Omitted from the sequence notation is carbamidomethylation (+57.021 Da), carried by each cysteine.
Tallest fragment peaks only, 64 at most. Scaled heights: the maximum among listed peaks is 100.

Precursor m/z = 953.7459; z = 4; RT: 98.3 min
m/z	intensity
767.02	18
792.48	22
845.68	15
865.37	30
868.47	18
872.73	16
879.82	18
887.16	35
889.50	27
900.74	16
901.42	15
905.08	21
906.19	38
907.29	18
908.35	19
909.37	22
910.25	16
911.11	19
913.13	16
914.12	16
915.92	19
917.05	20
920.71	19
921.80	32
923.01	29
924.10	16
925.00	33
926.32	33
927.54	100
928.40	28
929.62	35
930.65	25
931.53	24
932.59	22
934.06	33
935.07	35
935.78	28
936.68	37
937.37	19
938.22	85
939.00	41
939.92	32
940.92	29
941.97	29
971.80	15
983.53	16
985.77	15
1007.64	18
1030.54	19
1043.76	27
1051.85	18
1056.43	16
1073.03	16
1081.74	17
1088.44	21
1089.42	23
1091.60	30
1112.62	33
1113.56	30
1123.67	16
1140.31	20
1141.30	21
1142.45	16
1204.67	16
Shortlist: not identified
Neutral mass: 3810.954 Da

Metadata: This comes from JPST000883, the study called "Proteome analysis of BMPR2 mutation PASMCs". Species of origin: Mus musculus. Experimental condition: material: pulmonary artery smooth muscle cells; genotype: BMPR2 mutant, PERK conditional knockout; treatment: hypoxia. Proteins were proteolysed with trypsin. Spectra were acquired on Orbitrap Fusion ETD. Fragment tolerance: 0.5 m/z.